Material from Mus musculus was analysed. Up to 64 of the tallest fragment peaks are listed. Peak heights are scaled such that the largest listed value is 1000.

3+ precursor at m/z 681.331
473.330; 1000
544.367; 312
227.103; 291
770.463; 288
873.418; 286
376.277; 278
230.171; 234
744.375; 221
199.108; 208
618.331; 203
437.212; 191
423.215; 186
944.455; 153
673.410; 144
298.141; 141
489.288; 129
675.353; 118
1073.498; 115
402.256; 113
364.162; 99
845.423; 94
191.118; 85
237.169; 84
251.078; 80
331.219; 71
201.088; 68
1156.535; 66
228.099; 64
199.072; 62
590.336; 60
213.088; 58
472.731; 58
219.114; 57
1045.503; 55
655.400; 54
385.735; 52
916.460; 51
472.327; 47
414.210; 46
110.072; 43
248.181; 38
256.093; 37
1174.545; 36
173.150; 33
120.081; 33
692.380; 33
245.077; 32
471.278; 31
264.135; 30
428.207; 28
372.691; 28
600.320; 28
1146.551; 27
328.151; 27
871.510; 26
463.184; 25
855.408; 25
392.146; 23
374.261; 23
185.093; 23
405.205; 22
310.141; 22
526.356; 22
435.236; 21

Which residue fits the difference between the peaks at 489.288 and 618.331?
Peak-to-peak difference 129.043; matches glutamate (E), residue mass 129.043.

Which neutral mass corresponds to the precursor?
2040.971 Da, calculated as (m/z − 1.00728) × 3.

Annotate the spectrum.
{"y1 +K[TMT6plex]": 376.277, "y2 +P": 473.330, "y2^2": 237.169, "y3 +A": 544.367, "y4 +E": 673.410, "y5 +P": 770.463, "y5^2": 385.735, "y6 +T": 871.510, "b1 +[TMT6plex]-T": 331.219, "b2 +A": 402.256, "b3 +S": 489.288, "b4 +E": 618.331, "b5 +G": 675.353, "y3-H2O": 526.356, "y4-H2O": 655.400, "b3-H2O": 471.278, "b4-H2O": 600.320, "b6-H3PO4": 744.375, "b7-H3PO4": 873.418, "b8-H3PO4": 944.455, "b9-H3PO4": 1073.498, "b10-H3PO4": 1174.545, "a2": 374.261, "a4": 590.336, "TP internal": 199.108, "EA internal": 201.088, "PE internal": 227.103, "PEA internal": 298.141, "ETP-H2O internal": 310.141, "ETP internal": 328.151, "cleaved tag": 230.171}

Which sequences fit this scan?
1. [TMT6plex]-TASEGS[Phospho]EAETPEAPK[TMT6plex], probability 99%

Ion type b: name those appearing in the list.
b1, b2, b3, b4 and b5.

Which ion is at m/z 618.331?
m/z 618.331 corresponds to b4, i.e. the first 4 residues (TASE), charge 1+.

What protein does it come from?
La-related protein 7 (Larp7, Q05CL8), residues 251 to 265.

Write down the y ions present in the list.
y1, y2, y3, y4, y5 and y6.